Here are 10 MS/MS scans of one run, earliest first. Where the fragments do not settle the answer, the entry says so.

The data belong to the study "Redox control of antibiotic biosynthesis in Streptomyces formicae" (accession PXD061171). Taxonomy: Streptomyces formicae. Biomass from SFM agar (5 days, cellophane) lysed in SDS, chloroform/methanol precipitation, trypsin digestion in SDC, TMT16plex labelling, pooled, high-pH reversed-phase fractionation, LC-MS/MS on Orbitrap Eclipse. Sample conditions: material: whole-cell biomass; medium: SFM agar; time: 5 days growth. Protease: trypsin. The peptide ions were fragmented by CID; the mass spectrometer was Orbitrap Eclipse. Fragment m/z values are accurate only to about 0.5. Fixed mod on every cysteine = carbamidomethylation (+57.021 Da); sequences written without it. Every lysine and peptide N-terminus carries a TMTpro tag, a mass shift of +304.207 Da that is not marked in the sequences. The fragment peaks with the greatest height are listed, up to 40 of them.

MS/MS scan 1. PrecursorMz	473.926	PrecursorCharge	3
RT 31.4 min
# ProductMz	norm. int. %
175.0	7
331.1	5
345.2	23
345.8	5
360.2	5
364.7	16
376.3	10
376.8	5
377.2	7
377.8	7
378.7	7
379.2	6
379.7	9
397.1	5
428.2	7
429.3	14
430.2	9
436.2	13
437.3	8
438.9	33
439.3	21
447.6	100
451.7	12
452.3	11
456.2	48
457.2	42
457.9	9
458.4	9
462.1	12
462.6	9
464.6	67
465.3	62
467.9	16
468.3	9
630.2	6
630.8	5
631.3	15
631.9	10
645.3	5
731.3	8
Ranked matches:
#1 RLDEAGNGQR: favoured, 80%
Identified fragments: y1 = 175.0, b3^2 = 345.2, y3 = 360.2, b5-H2O^2 = 436.2, y4-H2O = 456.2, precursor-H2O^3 = 468.3, y7 = 731.3

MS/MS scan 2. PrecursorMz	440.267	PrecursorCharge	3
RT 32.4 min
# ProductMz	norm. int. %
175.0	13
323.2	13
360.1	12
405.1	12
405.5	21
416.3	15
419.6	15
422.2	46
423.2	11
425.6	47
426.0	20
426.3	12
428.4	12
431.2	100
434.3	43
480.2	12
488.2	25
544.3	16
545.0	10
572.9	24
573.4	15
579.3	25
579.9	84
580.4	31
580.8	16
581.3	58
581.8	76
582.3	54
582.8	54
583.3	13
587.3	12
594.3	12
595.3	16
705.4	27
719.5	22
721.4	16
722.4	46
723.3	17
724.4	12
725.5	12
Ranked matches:
#1 RVTAVQQGR: probable, 90%
Mods: only the fixed ones; Calculated monoisotopic mass: 1317.7802 Da; Intensity explained: 16%; Residues whose order the peaks leave open: R1-A4
Identified fragments: y1 = 175.0, y3 = 360.1, b5^2 = 416.3, precursor-H2O^3 = 434.3, b6^2 = 480.2, y4 = 488.2, b7^2 = 544.3, b8^2 = 572.9, y5 = 587.3

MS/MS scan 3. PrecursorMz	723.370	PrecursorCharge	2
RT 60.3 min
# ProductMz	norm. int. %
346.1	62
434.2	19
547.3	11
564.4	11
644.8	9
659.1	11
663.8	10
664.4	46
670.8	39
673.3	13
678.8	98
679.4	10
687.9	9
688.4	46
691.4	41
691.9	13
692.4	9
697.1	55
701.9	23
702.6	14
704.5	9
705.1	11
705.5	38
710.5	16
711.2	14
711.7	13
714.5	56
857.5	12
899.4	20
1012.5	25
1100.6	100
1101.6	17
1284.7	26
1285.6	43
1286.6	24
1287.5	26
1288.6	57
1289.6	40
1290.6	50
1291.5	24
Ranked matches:
#1 EIYFQDGGGR: secure, 99%
Mods: only the fixed ones; Calculated monoisotopic mass: 1444.7271 Da; Intensity explained: 29%; Residues whose order the peaks leave open: Q5-D6, G7-R10
Identified fragments: y4 = 346.1, b1 = 434.2, b2 = 547.3, b3 = 710.5, precursor-H2O^2 = 714.5, b4 = 857.5, y8 = 899.4, y9 = 1012.5, b6 = 1100.6, b6 M+1 = 1101.6

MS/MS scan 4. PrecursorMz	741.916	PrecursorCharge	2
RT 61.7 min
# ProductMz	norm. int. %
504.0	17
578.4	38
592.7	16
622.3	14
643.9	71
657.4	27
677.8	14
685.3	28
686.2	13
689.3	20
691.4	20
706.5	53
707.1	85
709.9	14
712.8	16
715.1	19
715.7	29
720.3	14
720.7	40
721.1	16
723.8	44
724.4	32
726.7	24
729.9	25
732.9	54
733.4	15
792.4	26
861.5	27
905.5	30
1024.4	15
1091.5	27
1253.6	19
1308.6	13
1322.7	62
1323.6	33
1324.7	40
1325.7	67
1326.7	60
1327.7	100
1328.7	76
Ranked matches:
#1 SGEIGIYGGVAR: secure, 99%
Mods: only the fixed ones; Calculated monoisotopic mass: 1481.8163 Da; Intensity explained: 20%; Residues whose order the peaks leave open: G2-E3, G5-I6, G8-A11
Identified fragments: b3 = 578.4, y6 = 622.3, b4 = 691.4, precursor-H2O^2 = 732.9, y8 = 792.4, b6 = 861.5, y9 = 905.5, b7 = 1024.4, y11 = 1091.5, b11 = 1308.6

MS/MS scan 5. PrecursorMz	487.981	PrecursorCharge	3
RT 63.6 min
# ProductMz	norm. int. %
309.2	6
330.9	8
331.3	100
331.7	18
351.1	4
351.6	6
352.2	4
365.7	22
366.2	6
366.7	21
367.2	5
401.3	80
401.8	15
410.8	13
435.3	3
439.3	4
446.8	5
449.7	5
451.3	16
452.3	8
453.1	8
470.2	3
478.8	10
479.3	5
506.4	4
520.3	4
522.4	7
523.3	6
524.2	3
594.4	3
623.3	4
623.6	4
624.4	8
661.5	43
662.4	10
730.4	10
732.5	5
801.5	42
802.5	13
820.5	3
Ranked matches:
#1 SQPLAPIK: secure, 99%
Mods: only the fixed ones; Calculated monoisotopic mass: 1460.9212 Da; Intensity explained: 65%; Residues whose order the peaks leave open: S1-Q2, P3-L4
Identified fragments: y3^2 = 331.3, b4^2 = 365.7, b5^2 = 401.3, b6^2 = 449.7, y1 = 451.3, b7^2 = 506.4, b2 = 520.3, y3 = 661.5, y3 M+1 = 662.4, b4 = 730.4, y4 = 732.5, b5 = 801.5, b5 M+1 = 802.5

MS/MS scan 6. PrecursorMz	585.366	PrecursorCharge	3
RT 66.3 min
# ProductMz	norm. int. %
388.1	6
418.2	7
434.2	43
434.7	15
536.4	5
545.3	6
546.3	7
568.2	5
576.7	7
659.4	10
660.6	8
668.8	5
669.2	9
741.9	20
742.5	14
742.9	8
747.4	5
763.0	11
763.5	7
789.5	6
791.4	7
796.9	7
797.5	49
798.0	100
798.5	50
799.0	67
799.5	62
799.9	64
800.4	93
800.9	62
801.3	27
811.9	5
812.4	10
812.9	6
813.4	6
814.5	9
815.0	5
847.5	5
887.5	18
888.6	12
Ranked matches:
#1 IQLVEYKPR: probable, 90%
Mods: only the fixed ones; Calculated monoisotopic mass: 1753.0747 Da; Intensity explained: 15%; Residues whose order the peaks leave open: V4-E5, Y6-K7, P8-R9
Identified fragments: b1 = 418.2, y4^2 = 434.2, b2 = 546.3, b3 = 659.4, y8^2 = 669.2, b7^2 = 741.9, b5 = 887.5, b5 M+1 = 888.6

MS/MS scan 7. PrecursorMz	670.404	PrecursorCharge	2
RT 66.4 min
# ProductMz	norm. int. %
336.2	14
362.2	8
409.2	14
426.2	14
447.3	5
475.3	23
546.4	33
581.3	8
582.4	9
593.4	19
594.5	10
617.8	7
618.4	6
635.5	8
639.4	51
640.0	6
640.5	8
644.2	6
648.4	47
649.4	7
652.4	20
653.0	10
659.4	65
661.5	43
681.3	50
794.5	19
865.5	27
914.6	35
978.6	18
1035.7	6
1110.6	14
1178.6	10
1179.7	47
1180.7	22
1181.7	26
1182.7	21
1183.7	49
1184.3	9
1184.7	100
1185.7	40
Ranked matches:
#1 GLALPGTPGPR: secure, 99%
Mods: only the fixed ones; Calculated monoisotopic mass: 1338.7944 Da; Intensity explained: 38%; Residues whose order the peaks leave open: P5-T7, P8-R11
Identified fragments: b1 = 362.2, y4-NH3 = 409.2, y4 = 426.2, a2 = 447.3, b2 = 475.3, b3 = 546.4, b4 = 659.4, precursor-H2O^2 = 661.5, y7 = 681.3, y8 = 794.5, y9 = 865.5, b7 = 914.6, y10 = 978.6

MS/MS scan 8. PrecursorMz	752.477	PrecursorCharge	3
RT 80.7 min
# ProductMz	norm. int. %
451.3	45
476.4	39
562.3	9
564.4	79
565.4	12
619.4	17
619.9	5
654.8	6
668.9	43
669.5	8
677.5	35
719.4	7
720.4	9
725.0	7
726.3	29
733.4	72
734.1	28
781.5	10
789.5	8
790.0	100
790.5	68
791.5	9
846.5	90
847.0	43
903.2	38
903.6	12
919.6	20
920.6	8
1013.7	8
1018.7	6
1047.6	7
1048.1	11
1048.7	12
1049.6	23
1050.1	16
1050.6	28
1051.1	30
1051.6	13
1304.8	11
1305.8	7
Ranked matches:
#1 KVDATNVELILK: secure, 99%
Mods: only the fixed ones; Calculated monoisotopic mass: 2254.4082 Da; Intensity explained: 69%; Residues whose order the peaks leave open: K1-D3, A4-T5
Identified fragments: y1 = 451.3, b3^2 = 476.4, b5^2 = 562.3, y2 = 564.4, y2 M+1 = 565.4, b6^2 = 619.4, b7^2 = 668.9, y3 = 677.5, b8^2 = 733.4, b9^2 = 790.0, y4 = 790.5, y4 M+1 = 791.5, b10^2 = 846.5, b11^2 = 903.2, y5 = 919.6, y5 M+1 = 920.6, y6 = 1018.7, y9 = 1304.8, y9 M+1 = 1305.8

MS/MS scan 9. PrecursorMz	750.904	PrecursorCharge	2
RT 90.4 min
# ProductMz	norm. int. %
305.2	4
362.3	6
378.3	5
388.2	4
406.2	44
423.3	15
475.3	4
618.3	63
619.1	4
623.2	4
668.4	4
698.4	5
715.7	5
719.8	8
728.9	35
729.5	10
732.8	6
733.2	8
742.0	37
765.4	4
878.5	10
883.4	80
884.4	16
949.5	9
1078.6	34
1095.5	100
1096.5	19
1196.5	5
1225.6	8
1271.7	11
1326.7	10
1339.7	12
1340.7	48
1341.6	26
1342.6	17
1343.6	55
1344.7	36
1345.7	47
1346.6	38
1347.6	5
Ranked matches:
#1 TPDFLAEFTR: secure, 99%
Mods: only the fixed ones; Calculated monoisotopic mass: 1499.7945 Da; Intensity explained: 54%; Residues whose order the peaks leave open: P2-D3
Identified fragments: a1 = 378.3, b1 = 406.2, y3 = 423.3, a2 = 475.3, b3 = 618.3, y5 = 623.2, precursor-H2O^2 = 742.0, b4 = 765.4, b5 = 878.5, y7 = 883.4, y7 M+1 = 884.4, b6 = 949.5, b7 = 1078.6, y9 = 1095.5, y9 M+1 = 1096.5, b8 = 1225.6, b9 = 1326.7

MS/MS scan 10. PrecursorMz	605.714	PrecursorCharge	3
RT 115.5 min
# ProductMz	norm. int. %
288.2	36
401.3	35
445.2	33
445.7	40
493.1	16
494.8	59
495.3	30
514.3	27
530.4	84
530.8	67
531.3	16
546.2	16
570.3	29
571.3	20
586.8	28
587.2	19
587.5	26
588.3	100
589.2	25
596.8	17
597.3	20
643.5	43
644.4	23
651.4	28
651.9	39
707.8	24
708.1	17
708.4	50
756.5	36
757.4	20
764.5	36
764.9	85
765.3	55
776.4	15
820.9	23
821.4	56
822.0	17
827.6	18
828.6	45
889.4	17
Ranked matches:
#1 TIEAGLVALELILR: probable, 90%
Mods: only the fixed ones; Calculated monoisotopic mass: 1814.1202 Da; Intensity explained: 48%; Residues whose order the peaks leave open: T1-G5
Identified fragments: y2 = 288.2, y3 = 401.3, b7^2 = 494.8, y4 = 514.3, b8^2 = 530.4, b9^2 = 586.8, y5 = 643.5, y5 M+1 = 644.4, b10^2 = 651.9, b11^2 = 708.4, y6 = 756.5, y6 M+1 = 757.4, b12^2 = 764.9, b5 = 776.4, b13^2 = 821.4, y7 = 827.6, b6 = 889.4